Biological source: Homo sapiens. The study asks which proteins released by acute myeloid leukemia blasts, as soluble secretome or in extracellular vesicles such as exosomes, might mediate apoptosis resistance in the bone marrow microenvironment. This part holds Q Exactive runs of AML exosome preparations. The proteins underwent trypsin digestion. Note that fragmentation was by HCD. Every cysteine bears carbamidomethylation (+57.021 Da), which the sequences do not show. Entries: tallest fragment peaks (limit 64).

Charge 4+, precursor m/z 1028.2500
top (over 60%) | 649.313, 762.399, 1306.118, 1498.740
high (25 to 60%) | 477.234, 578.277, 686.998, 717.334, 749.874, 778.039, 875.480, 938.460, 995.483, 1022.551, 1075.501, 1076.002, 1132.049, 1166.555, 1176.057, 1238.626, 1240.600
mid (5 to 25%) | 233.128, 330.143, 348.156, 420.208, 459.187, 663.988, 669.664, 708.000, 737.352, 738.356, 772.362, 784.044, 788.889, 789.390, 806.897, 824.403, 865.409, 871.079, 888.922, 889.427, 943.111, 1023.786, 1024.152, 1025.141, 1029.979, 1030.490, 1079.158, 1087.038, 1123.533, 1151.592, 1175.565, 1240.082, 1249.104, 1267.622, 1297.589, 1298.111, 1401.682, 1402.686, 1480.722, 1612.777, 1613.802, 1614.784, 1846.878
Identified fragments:
- 1498.740: y14
- 762.399: y8
- 1306.118: b24²⁺
- 649.313: y7
- 1238.626: y12
- 578.277: y6
- 875.480: y9
- 749.874: y14²⁺
- 1076.002: b20²⁺ iso1
- 1022.551: y10
- 1166.555: b22-H2O²⁺
- 1176.057: b22²⁺ iso1
- 995.483: b19²⁺
- 1132.049: b21²⁺
- 477.234: y5
- 938.460: b18²⁺
- 717.334: b20³⁺
- 1075.501: b20²⁺
- 1151.592: y11
- 1175.565: b22²⁺
- 1612.777: y15
- 889.427: b17²⁺ iso1
- 1297.589: b24-NH3²⁺
- 1249.104: b23²⁺
- 1402.686: y13 iso1
- 784.044: b22³⁺
- 1401.682: y13
- 888.922: b17²⁺
- 663.988: b19³⁺
- 1240.082: b23-H2O²⁺
- 871.079: b24³⁺
- 738.356: b14²⁺
- 1846.878: y17
- 1480.722: y14-H2O
- 1267.622: b12
- 1123.533: b21-NH3²⁺
- 806.897: y15²⁺
- 789.390: b15²⁺ iso1
- 348.156: internal PYS
- 330.143: internal PYS-H2O
- 737.352: internal PYSEFI
- 824.403: b16²⁺
- 420.208: y4
- 788.889: b15²⁺
Proposed peptide: SNTTSKPSHLVDAHTAEVNCLSFNPYSEFILATGSADK with an M+1 precursor
Probability correct: 90%
Share of listed intensity explained: 79%
Bonds covered: 22 of 37
From protein: Histone-binding protein RBBP7 (RBBP7, Q16576)
Taxon: Homo sapiens
Precursor neutral mass: 4108.971 Da (M+1 peak)
Residues the ladder does not order: S1-D12, A13-H14, S35-K38